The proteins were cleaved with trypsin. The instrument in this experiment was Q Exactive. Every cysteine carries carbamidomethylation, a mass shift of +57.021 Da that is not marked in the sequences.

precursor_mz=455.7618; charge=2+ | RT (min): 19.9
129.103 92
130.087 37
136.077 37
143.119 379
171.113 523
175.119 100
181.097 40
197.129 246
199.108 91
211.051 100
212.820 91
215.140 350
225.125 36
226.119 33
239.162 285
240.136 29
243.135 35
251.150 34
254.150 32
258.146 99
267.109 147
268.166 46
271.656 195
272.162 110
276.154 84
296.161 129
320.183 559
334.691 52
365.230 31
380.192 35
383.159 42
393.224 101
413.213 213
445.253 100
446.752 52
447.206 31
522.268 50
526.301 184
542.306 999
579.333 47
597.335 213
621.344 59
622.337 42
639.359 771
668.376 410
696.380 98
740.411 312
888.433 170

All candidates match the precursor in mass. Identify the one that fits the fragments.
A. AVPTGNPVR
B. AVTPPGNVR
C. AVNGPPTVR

Select B (AVTPPGNVR).

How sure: firm, 99%
Matched peaks: y5 at 542.31; y6 at 639.36; y6 2+ at 320.18; b2 at 171.11; a2 at 143.12; y7 at 740.41; y5 2+ at 271.66; int. TPP at 296.16; b3 at 272.16; y1 at 175.12; y4 at 445.25; int. TP at 199.11; prec-H2O 2+ at 446.75; y6-NH3 at 622.34; int. TP-H2O at 181.10; b3-H2O at 254.15